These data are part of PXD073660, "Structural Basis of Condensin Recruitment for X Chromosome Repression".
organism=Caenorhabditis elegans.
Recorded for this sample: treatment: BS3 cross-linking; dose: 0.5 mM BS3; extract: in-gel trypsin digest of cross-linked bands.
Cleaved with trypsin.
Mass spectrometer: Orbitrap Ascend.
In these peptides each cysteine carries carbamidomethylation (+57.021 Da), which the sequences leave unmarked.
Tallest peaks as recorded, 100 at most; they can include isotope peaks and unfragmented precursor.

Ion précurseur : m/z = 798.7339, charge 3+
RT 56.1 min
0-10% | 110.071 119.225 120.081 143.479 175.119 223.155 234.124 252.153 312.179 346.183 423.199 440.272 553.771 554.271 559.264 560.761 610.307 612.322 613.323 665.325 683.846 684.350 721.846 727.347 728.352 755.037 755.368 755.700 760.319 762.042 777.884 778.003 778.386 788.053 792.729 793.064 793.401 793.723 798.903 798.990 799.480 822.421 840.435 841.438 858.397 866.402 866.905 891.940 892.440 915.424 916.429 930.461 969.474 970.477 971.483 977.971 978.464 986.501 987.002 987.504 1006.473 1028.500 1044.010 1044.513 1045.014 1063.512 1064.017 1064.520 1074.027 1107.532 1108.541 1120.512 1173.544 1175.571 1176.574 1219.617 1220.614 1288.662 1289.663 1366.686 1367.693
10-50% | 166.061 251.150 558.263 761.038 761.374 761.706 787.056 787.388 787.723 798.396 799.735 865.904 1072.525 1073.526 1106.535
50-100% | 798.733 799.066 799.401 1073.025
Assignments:
799.066 → prec^3+ isotope
799.401 → prec^3+ 2nd isotope
798.733 → prec^3+
1073.025 → y(18)^2+ isotope
1072.525 → y(18)^2+
761.374 → y(19)^3+ isotope
1073.526 → y(18)^2+ 2nd isotope
761.038 → y(19)^3+
251.150 → b(2)
761.706 → y(19)^3+ 2nd isotope
799.735 → prec^3+ 3rd isotope
1106.535 → y(9)
110.071 → immonium H
969.474 → y(8)
612.322 → y(5)
1074.027 → y(18)^2+ 3rd isotope
840.435 → y(7)
793.064 → prec-NH3^3+
440.272 → y(3)
175.119 → y(1)
987.002 → y(16)^2+ isotope
762.042 → y(19)^3+ 3rd isotope
793.401 → prec-NH3^3+ isotope
1366.686 → y(11)
1107.532 → y(9) isotope
553.771 → y(9)^2+
727.347 → y(6)
1175.571 → b(10)
1064.017 → y(18)-H2O^2+ isotope
223.155 → a(2)
1044.513 → y(17)^2+ isotope
1063.512 → y(18)-H2O^2+
792.729 → prec-H2O^3+
970.477 → y(8) isotope
1044.010 → y(17)^2+
1367.693 → y(11) isotope
915.424 → b(8)
978.464 → b(17)^2+ isotope
120.081 → immonium F
1219.617 → y(10)
1064.520 → y(18)-H2O^2+ 2nd isotope
987.504 → y(16)^2+ 2nd isotope
1028.500 → b(9)
986.501 → y(16)^2+
684.350 → y(11)^2+ isotope
1288.662 → b(11)
841.438 → y(7) isotope
1176.574 → b(10) isotope
554.271 → y(9)^2+ isotope
1220.614 → y(10) isotope
777.884 → b(13)^2+
1045.014 → y(17)^2+ 2nd isotope
891.940 → b(15)^2+
778.386 → b(13)^2+ isotope
252.153 → b(2) isotope
916.429 → b(8) isotope
971.483 → y(8) 2nd isotope
613.323 → y(5) isotope
610.307 → y(10)^2+
728.352 → y(6) isotope
665.325 → b(6)
892.440 → b(15)^2+ isotope
423.199 → b(4)
822.421 → y(7)-H2O
977.971 → b(17)^2+
683.846 → y(11)^2+
1289.663 → b(11) isotope
312.179 → y(2)
1108.541 → y(9) 2nd isotope
First choice: IHGDLESYIFLHELDGDKHR
Conf.: very high, 99%
Modifications: none
Elemental formula: C107H160N30O33
Error: +1.4 ppm
Intensity explained: 82%
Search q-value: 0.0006
Taxon: Caenorhabditis elegans
Precursor neutral mass: 2393.180 Da
Order not fixed by the main ion series: L5-E6, S7-Y8, G16-D17
Likely also present: YDEKEDLLNVQIPPKYEDQISDPDGNR (4+), giving y(3) 346.183, y(5) 558.263, y(7) 760.319, b(8) 1006.473, b(9) 1120.512